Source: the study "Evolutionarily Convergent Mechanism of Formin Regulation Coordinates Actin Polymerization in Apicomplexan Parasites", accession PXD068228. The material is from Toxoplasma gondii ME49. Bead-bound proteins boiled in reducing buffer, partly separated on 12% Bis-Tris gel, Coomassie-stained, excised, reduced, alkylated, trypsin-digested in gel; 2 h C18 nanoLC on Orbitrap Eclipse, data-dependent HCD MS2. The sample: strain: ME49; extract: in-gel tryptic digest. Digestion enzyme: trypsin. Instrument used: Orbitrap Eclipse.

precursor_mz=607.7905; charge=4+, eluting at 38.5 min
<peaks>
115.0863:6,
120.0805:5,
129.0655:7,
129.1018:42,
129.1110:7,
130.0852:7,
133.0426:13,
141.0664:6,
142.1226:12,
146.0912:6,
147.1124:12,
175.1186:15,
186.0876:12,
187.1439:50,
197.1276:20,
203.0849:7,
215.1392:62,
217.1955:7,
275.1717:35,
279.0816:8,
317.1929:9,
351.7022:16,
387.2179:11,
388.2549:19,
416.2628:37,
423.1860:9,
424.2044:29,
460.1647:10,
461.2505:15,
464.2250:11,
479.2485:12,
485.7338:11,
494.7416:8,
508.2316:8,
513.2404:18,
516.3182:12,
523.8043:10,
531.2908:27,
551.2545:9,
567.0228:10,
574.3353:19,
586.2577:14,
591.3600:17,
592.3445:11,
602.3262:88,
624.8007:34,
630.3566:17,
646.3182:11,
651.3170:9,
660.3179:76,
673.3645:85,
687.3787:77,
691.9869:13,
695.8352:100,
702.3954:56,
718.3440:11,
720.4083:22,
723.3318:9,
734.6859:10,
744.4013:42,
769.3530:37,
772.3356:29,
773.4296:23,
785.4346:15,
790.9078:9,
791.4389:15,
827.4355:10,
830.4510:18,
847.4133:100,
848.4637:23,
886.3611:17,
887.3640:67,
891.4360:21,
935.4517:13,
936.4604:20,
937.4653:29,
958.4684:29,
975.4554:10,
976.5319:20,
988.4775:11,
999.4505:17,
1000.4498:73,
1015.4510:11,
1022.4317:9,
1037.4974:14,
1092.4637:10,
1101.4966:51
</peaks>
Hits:
1. VKADRDESSPYAAM[Oxidation]M[Oxidation]AAADVAAR: 0.90
PTMs: oxidation on M14 and oxidation on M15 | Chemical formula: C99H162N30O37S2 | Explained intensity: 32% | Cleavages seen: 12 of 22 | Source protein: Ribosomal protein RPS14 (RPS14, A0A125YXW1) | Residues: 67-89 | Organism: Toxoplasma gondii | Measured neutral mass: 2427.133 Da | Order taken from the database: V1-S9, P10-Y11
Annotated peaks: 175.1186 (y1); 317.1929 (y3); 416.2628 (y4); 531.2908 (y5); 602.3262 (y6); 673.3645 (y7); 744.4013 (y8); 891.4360 (y9); 988.4775 (b9); 494.7416 (b9++); 624.8007 (b11++); 660.3179 (b12++); 695.8352 (b13++); 464.2250 (b13+++); 769.3530 (b14++); 513.2404 (b14+++); 827.4355 (y9-CH4SO); 999.4505 (y19-NH3++); 485.7338 (b9-H2O++); 651.3170 (b12-H2O++)
Apparently also in the isolation window: EIVHIQAGQC[Carbamidomethyl]GNQIGAK, charge 3, m/z 608.31; its peaks: 147.1124 (y1); 275.1717 (y3); 388.2549 (y4); 516.3182 (y5); 592.3445 (b5); 630.3566 (y6); 687.3787 (y7); 720.4083 (b6); 791.4389 (b7); 847.4133 (y8); 848.4637 (b8)